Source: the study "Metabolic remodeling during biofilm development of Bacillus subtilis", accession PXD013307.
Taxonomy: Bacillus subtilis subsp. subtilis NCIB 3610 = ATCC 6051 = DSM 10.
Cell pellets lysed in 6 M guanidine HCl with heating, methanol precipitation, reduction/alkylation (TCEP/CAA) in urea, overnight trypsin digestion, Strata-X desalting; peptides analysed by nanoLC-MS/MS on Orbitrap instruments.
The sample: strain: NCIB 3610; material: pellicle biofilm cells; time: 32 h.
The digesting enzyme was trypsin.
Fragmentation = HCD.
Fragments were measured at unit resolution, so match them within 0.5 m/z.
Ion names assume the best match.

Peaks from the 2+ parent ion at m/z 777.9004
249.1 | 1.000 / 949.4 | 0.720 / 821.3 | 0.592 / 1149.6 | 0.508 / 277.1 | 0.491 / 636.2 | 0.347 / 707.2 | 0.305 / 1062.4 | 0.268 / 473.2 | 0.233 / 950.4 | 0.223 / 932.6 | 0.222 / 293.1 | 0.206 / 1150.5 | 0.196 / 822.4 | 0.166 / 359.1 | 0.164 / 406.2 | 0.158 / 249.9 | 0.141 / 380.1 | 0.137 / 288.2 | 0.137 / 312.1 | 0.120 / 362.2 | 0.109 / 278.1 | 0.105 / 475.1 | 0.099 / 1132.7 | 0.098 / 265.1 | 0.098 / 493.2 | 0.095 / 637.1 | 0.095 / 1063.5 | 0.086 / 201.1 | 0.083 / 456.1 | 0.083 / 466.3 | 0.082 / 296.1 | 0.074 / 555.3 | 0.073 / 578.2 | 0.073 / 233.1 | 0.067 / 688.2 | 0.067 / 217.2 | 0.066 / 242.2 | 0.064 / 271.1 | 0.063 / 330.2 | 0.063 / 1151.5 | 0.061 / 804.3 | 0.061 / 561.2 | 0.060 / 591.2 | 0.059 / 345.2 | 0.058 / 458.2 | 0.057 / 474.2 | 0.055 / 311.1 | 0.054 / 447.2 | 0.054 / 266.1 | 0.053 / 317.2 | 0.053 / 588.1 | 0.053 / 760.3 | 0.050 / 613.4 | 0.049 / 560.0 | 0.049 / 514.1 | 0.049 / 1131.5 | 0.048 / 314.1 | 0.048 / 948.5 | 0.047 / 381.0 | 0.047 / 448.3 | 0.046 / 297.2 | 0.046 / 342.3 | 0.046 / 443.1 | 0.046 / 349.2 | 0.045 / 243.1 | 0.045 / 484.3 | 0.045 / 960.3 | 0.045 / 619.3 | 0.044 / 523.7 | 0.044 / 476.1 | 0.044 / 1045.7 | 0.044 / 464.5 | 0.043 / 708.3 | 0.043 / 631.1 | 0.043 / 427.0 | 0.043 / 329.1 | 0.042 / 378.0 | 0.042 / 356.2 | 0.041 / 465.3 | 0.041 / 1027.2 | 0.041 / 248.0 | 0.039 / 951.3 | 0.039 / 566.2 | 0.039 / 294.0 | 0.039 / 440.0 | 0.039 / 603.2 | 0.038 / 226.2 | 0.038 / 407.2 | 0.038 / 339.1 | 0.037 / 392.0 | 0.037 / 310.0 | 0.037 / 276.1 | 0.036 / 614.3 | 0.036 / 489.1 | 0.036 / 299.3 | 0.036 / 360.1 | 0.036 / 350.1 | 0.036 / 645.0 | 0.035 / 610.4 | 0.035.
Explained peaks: {"a2": 249.1, "y2-NH3": 271.1, "b2": 277.1, "y2": 288.2, "y3": 359.1, "y3 M+1": 360.1, "b3": 406.2, "b3 M+1": 407.2, "y4": 473.2, "y4 M+1": 474.2, "b4-H2O or y8^2": 475.1, "b4": 493.2, "a5": 578.2, "y5-NH3": 619.3, "y5": 636.2, "y5 M+1": 637.1, "y6": 707.2, "y6 M+1": 708.3, "y7": 821.3, "y7 M+1": 822.4, "y8": 949.4, "y8 M+1": 950.4, "y9": 1062.4, "y9 M+1": 1063.5, "y10-H2O": 1131.5, "y10": 1149.6, "y10 M+1": 1150.5}
Peptide: IYESLQNAYNALR
Match confidence: 99%
Error: +1.6 ppm; Bonds covered: 10 of 12; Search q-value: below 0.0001; From protein: DNA repair protein RecN (recN, P17894); Location: 226-238; Taxon: Bacillus subtilis; Measured neutral mass: 1553.786 Da; Order not shown by the fragments: I1-Y2, L12-R13